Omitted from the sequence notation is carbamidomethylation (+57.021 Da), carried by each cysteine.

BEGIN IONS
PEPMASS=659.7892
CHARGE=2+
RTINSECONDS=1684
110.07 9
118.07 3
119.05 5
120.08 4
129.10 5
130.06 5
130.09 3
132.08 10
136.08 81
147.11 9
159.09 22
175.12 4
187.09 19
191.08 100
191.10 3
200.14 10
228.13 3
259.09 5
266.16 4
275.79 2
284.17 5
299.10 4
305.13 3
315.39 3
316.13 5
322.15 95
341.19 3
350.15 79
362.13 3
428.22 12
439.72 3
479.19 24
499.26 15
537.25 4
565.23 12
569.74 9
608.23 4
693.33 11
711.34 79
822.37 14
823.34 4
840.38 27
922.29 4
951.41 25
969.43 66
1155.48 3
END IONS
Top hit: YWEEPDASGHK, 0.99
Modifications: none
Chemical formula: C59H79N15O20
Mass error: +1.0 ppm
Share of listed intensity explained: 76%
Bonds covered: 8 of 10
Source protein: Bis(5'-adenosyl)-triphosphatase ENPP4 (ENPP4, Q9Y6X5)
Protein's organism: Homo sapiens
Residues whose order the peaks leave open: Y1-W2, P5-D6
Assigned peaks:
m/z 322.15: a2
m/z 136.08: imm Y
m/z 711.34: y7
m/z 350.15: b2
m/z 969.43: y9
m/z 840.38: y8
m/z 951.41: y9-18
m/z 479.19: b3
m/z 159.09: imm W
m/z 499.26: y5
m/z 822.37: y8-18
m/z 565.23: internal-PDASGH
m/z 428.22: y4
m/z 693.33: y7-18
m/z 110.07: imm H
m/z 147.11: y1
m/z 569.74: y10-17^2
m/z 129.10: y1-18
m/z 316.13: internal-WE
m/z 259.09: internal-EE
m/z 284.17: y2
m/z 266.16: y2-18
m/z 608.23: b4
m/z 130.09: y1-17
m/z 341.19: y3

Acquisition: The sample originates from Homo sapiens. Recorded for this sample: material: peripheral blood mononuclear cell nuclear extract; treatment: none (nuclear proteome); extract: nuclear extract, FASP digest; method: label-free, SAX fractionation; fraction: SAX pH 5. Method used for fragmentation: HCD.